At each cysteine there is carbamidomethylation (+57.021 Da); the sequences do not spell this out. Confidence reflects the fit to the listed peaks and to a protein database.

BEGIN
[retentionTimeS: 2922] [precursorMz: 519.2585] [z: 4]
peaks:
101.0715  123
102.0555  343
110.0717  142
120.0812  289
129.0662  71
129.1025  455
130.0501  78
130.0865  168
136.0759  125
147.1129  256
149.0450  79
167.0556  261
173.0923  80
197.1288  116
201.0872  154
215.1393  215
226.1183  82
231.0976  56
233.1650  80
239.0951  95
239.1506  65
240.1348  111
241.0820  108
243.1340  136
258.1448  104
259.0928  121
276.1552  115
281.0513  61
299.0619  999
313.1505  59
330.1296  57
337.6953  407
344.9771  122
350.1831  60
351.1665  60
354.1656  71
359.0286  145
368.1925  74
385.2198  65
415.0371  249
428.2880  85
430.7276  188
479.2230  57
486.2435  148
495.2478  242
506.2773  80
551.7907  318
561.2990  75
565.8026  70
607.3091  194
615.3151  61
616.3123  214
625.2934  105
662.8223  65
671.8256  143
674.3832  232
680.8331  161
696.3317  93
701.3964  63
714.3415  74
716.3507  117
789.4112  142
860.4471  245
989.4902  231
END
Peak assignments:
  147.1129 y1
  276.1552 y2
  561.2990 y4
  674.3832 y5
  337.6953 y5^2
  789.4112 y6
  860.4471 y7
  430.7276 y7^2
  989.4902 y8
  495.2478 y8^2
  551.7907 y9^2
  368.1925 y9^3
  616.3123 y10^2
  680.8331 y11^2
  716.3507 y12^2
  385.2198 b3
  129.1025 y1-18
  130.0865 y1-17
  258.1448 y2-18
  486.2435 y8-18^2
  607.3091 y10-18^2
  671.8256 y11-18^2
  239.1506 b2-18
  240.1348 b2-17
  625.2934 b5-17
  313.1505 b5-17^2
  696.3317 b6-17
  101.0715 a1
  173.0923 internal EA-28
  201.0872 internal EA
  215.1393 internal EL-28
  231.0976 internal EE-28
  241.0820 internal EE-18
  243.1340 internal EL
  259.0928 internal EE
  330.1296 internal EAE
  102.0555 immonium E
ID: QKQQEAEELEADIREEK as its M+1 isotope [0.90]
Modifications: none
Elemental formula: C85H141N25O35
Calculated monoisotopic mass: 2072.0022 Da
Cleavages seen: 12 of 16
Protein match: Tripartite motif-containing protein 5 (TRIM5, Q9C035)
Residues: 151-167
Precursor neutral mass: 2073.005 Da (M+1 peak)

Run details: Organism of origin: Homo sapiens. Recorded for this sample: material: bladder tissue; method: LC-MS/MS, Q Exactive HF. The sample was digested using trypsin. Peptide fragmentation: HCD.